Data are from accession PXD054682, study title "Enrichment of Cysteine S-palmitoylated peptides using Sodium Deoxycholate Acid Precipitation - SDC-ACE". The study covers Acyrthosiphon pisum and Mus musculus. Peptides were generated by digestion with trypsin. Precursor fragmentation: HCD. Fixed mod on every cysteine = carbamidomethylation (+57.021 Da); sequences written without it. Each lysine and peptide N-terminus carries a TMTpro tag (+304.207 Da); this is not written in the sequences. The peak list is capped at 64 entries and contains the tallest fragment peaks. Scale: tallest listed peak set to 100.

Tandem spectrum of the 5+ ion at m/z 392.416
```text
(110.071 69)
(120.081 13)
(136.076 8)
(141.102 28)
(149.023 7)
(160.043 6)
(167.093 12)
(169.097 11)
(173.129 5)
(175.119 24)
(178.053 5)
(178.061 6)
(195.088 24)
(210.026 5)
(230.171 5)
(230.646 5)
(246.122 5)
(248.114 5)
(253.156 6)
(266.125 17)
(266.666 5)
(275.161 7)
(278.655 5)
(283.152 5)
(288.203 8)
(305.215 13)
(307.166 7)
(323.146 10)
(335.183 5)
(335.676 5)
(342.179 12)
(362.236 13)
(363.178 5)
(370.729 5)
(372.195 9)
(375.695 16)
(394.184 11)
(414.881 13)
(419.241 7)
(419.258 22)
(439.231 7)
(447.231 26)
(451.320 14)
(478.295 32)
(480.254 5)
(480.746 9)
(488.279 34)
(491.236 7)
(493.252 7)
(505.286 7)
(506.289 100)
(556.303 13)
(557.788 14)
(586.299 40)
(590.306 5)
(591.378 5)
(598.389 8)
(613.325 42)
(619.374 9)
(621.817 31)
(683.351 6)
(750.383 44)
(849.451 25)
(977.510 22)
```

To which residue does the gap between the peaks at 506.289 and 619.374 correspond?
The spacing comes out at 113.085. That corresponds to leucine or isoleucine (L/I), residue mass 113.084.

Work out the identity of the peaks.
175.12 y1 +R; 288.20 y2 +L; 419.24 y3 +M; 556.30 y4 +H; 278.66 y4^2; 613.33 y5 +G; 307.17 y5^2; 750.38 y6 +H; 375.70 y6^2; 849.45 y7 +V; 977.51 y8 +Q; 557.79 y9^2 +H; 372.20 y9^3; 586.30 y10^2 +G; 621.82 y11^2 +A; 414.88 y11^3; 447.23 y12^3 +P; 362.24 b1 +G; 419.26 b2 +G; 506.29 b3 +S; 619.37 b4 +L; 480.75 y8-NH3^2; 488.28 b3-H2O; 478.30 a3; 591.38 a4; 141.10 int. PA-CO; 167.09 int. GH-CO; 169.10 int. PA; 195.09 int. GH; 266.13 int. HQ; 323.15 int. GHQ; 363.18 int. PAGH; 394.18 int. AGHQ; 491.24 int. PAGHQ; 590.31 int. PAGHQV; 110.07 H immonium; 305.22 intact tag

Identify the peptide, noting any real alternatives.
GGSLPAGHQVHGHMLR (99%)

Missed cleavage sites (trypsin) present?
The peptide contains none.